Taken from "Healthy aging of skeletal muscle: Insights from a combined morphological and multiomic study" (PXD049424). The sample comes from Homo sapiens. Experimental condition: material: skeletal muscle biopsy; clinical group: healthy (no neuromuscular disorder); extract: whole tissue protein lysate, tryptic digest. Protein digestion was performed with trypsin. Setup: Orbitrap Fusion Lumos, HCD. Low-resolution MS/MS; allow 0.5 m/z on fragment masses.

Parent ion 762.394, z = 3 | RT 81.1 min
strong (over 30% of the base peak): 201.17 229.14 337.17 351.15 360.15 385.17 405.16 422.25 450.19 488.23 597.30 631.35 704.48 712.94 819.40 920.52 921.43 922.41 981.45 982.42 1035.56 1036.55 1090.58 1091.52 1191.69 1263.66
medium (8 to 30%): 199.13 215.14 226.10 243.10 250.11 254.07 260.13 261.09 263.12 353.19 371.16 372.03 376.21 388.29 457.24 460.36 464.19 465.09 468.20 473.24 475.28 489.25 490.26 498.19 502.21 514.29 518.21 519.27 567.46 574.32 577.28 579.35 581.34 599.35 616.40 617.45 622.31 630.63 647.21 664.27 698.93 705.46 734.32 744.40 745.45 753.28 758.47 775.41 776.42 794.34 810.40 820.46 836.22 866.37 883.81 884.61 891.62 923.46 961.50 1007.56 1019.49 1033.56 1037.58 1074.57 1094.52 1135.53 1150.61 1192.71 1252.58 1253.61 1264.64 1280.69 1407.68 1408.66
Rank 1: EPQIEPTADLTGITNQLITCK [secure, 99%]
Calculated monoisotopic mass: 2284.1621 Da
Matched intensity: 32%
Bonds covered: 14 of 20
Taxon: Homo sapiens
Fragment assignments:
250.11,y2+
351.15,y3+
464.19,y4+
577.28,y5+
353.19,y6++
819.40,y7+
920.52,y8+
1033.56,y9+
1090.58,y10+
1191.69,y11+
468.20,b4+
597.30,b5+
866.37,b8+
981.45,b9+
1094.52,b10+
1252.58,b12+
337.17,b3-H2O+
450.19,b4-H2O+
199.13,a2+
820.46,y7+ isotope
921.43,y8+ isotope
982.42,b9+ isotope
1091.52,y10+ isotope
1192.71,y11+ isotope
1253.61,b12+ isotope